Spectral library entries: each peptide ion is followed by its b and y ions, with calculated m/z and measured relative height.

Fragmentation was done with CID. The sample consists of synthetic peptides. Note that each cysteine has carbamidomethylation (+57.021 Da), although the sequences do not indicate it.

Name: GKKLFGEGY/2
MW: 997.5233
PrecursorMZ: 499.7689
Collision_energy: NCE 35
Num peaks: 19
182.081 56 y1
186.124 33 b2
239.103 74 y2
314.219 15 b3
316.200 2 b6^2
368.145 5 y3
380.721 24 b7^2
407.211 32 y7^2
409.232 67 b8^2
425.167 26 y4
427.303 58 b4
471.258 14 y8^2
572.235 56 y5
574.371 78 b5
631.393 17 b6
685.319 25 y6
760.435 70 b7
813.414 100 y7
817.457 47 b8

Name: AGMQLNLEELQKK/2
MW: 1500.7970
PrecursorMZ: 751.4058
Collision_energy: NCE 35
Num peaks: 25
260.106 11 b3
275.208 6 y2
388.165 9 b4
403.266 7 y3
501.249 12 b5
516.350 21 y4
557.827 5 y9^2
615.292 9 b6
621.856 23 y10^2
645.393 31 y5
678.353 11 b12^2
687.376 46 y11^2
715.887 27 y12^2
728.376 19 b7
774.436 38 y6
857.419 8 b8
887.520 37 y7
986.461 12 b9
1001.563 100 y8
1099.545 13 b10
1114.647 60 y9
1227.604 15 b11
1242.705 11 y10
1355.699 7 b12
1373.746 6 y11

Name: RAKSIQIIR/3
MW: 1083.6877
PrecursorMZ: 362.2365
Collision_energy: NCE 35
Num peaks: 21
175.119 21 y1
201.147 6 y3^2
222.140 5 b4^2
228.146 8 b2
265.176 71 y4^2
278.682 16 b5^2
288.203 37 y2
321.719 8 y5^2
342.711 18 b6^2
356.240 44 b3
399.253 9 b7^2
401.287 100 y3
429.282 3 y7^2
443.272 12 b4
455.795 6 b8^2
464.801 8 y8^2
529.346 85 y4
556.357 12 b5
642.430 4 y5
684.415 2 b6
729.462 3 y6

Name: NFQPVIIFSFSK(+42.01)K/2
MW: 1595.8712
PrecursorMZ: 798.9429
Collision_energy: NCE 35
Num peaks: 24
262.119 3 b2
317.218 1 y2
390.177 20 b3
404.250 2 y3
551.319 5 y4
586.298 3 b5
604.358 3 y10^2
638.351 9 y5
668.387 19 y11^2
699.382 9 b6
725.890 1 b12^2
741.921 5 y12^2
785.419 18 y6
812.466 4 b7
898.503 19 y7
959.535 4 b8
1011.587 10 y8
1046.567 2 b9
1110.656 2 y9
1193.635 1 b10
1207.708 100 y10
1280.667 1 b11
1335.767 7 y11
1450.773 3 b12